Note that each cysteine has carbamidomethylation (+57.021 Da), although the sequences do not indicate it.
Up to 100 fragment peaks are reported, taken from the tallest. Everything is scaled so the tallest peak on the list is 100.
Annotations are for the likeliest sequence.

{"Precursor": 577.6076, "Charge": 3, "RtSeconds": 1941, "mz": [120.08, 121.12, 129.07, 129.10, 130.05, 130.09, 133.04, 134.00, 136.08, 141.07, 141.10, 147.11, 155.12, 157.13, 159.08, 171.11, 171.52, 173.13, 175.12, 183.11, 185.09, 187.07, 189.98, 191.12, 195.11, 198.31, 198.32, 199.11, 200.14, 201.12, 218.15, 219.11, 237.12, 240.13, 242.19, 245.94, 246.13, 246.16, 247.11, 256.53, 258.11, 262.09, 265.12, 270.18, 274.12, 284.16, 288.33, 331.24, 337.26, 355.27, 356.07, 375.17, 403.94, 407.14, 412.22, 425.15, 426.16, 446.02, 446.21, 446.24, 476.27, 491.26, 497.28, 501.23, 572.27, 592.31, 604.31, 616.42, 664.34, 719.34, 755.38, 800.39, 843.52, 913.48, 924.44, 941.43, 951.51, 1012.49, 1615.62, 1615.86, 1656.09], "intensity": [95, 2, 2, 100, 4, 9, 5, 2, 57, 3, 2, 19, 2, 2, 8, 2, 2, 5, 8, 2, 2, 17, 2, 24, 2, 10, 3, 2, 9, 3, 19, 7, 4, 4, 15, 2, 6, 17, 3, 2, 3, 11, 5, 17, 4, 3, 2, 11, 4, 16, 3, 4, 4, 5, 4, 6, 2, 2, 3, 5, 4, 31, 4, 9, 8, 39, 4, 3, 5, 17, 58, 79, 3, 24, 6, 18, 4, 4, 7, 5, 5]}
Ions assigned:
147.11: y1+ +K
218.15: y2+ +A
331.24: y3+ +I
491.26: y4+ +C
592.31: y5+ +T
755.38: y6+ +Y
941.43: y8+ +GE
1012.49: y9+ +A
219.11: b2+ +FA
604.31: b5+ +KQE
719.34: b6+ +D
129.10: y1-H2O+
130.09: y1-NH3+
200.14: y2-H2O+
201.12: y2-NH3+
191.12: a2+
129.07: int. AG
159.08: int. DA-CO
187.07: int. DA
237.12: int. YT-CO
246.13: int. CI-CO
247.11: int. YT-H2O
258.11: int. QE
262.09: int. TC
265.12: int. YT
274.12: int. CI
375.17: int. TCI
407.14: int. YTC-H2O
425.15: int. YTC
446.21: int. TCIA
501.23: int. KQED
120.08: immonium F
133.04: immonium C(cam)
136.08: immonium Y
Candidate: FAKQEDAGEYTCIAK, probability 0.99
Elemental formula: C75H115N19O26S
Theoretical neutral mass: 1729.7981 Da
Precursor error: +1.6 ppm
Bonds covered: 10 of 14
Observed mass: 1729.801 Da
Order not fixed by the main ion series: F1-A2, K3-E5, G8-E9

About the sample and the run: Derived from Schistosoma mansoni. The sample: material: esophageal fragment; time: adult, 45 days after mouse infection. Digestion enzyme: trypsin.